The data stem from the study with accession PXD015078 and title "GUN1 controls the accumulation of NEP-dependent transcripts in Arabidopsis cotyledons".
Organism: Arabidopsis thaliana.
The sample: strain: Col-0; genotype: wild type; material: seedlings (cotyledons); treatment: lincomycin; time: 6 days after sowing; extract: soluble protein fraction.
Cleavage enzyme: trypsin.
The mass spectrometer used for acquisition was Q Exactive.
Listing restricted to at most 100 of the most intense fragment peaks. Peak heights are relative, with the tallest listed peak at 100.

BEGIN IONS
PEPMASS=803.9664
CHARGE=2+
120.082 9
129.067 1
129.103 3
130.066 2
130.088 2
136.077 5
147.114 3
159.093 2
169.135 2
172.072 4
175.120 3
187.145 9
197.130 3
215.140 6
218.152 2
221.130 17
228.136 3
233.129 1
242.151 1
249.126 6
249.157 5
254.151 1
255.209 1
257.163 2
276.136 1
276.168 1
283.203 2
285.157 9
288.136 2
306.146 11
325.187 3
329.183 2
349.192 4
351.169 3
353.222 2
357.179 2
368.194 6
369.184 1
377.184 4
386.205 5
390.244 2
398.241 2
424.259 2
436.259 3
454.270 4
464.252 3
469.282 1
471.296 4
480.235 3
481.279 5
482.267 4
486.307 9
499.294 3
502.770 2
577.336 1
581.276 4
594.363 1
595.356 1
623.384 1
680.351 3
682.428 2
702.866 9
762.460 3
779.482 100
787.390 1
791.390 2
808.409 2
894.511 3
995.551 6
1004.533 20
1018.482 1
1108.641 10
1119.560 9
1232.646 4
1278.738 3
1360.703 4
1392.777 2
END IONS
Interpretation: TLNGLLTDPPVPITR (prob. 99%)
Mods: none | Elemental formula: C72H123N19O22 | Precursor mass error: +5.7 ppm | Intensity explained: 53% | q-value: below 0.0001 | Observed mass: 1605.918 Da | Order not fixed by the main ion series: T1-L2, P10-V11, P12-I13
Marked peaks: 175.120 is y1, 276.168 is y2, 486.307 is y4, 682.428 is y6, 779.482 is y7, 390.244 is y7 2+, 894.511 is y8, 995.551 is y9, 1108.641 is y10, 1278.738 is y12, 215.140 is b2, 329.183 is b3, 386.205 is b4, 499.294 is b5, 469.282 is y4-NH3, 762.460 is y7-NH3, 197.130 is b2-H2O, 368.194 is b4-H2O, 481.279 is b5-H2O, 482.267 is b5-NH3, 594.363 is b6-H2O, 187.145 is a2, 471.296 is a5, 172.072 is int. NG, 228.136 is int. LN, 285.157 is int. LNG, 398.241 is int. LNGL